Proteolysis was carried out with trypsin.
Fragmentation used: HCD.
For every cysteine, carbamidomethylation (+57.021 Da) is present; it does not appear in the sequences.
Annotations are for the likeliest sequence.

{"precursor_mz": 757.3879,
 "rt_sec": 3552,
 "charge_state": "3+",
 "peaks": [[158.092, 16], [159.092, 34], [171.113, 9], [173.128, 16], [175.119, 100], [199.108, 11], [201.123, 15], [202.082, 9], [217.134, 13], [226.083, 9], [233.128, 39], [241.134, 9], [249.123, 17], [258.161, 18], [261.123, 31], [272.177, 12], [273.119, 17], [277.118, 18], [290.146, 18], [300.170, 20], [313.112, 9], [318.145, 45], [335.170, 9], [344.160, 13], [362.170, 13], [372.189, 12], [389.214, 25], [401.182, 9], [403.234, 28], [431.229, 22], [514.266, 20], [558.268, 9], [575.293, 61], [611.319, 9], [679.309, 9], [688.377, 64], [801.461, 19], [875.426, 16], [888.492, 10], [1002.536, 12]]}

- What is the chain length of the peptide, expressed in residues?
  19 residues long.

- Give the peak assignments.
  175.119 y1 | 688.377 y5 | 575.293 y4 | 318.145 int(PYG) | 233.128 a2 | 159.092 immonium W | 261.123 b2 | 389.214 y3 | 431.229 int(PYGI) | 300.170 int(IW) | 514.266 int(IWVD) | 801.461 y6 | 277.118 int(FE) | 290.146 y2 | 249.123 int(FE-CO) | 273.119 y2-NH3 | 173.128 int(TV-CO) | 875.426 b8-H2O | 158.092 y1-NH3 | 201.123 int(TV) | 344.160 b3-H2O | 362.170 b3 | 372.189 y3-NH3 | 1002.536 y8 | 272.177 int(IW-CO) | 199.108 int(PT) | 888.492 y7 | 202.082 int(NS) | 558.268 y4-NH3 | 171.113 int(GI) | 679.309 b6 | 401.182 int(WVD)

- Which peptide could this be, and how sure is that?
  {"YPTPYGITVFENSIIWVDR": "near certain"}

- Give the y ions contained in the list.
  y1, y2, y3, y4, y5, y6, y7 and y8.